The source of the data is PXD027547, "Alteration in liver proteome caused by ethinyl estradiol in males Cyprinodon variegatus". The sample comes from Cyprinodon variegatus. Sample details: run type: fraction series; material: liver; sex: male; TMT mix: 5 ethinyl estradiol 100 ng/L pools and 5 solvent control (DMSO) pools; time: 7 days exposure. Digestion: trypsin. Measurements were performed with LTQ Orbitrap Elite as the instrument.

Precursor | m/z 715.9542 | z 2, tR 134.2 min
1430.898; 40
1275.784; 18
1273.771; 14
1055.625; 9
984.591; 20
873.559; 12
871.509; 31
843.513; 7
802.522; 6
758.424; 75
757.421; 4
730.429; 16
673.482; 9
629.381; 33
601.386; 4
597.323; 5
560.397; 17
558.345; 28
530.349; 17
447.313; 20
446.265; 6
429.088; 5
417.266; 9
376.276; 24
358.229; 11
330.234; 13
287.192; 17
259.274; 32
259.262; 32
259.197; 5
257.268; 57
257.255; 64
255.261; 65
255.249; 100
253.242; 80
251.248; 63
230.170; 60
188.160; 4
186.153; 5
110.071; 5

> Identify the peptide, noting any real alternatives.
[TMT6plex]-GASLAEILAK[TMT6plex] (0.99)

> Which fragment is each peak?
b6	758.424
intact tag	230.170
parent	1430.898
b5	629.381
b7	871.509
b4	558.345
y1	376.276
b8	984.591
y2	447.313
y3	560.397
a4	530.349
b1	287.192
a6	730.429
a2	330.234
y6	873.559
b2	358.229
b9	1055.625
y4	673.482
a3	417.266
a7	843.513
y5	802.522
a1	259.197
a5	601.386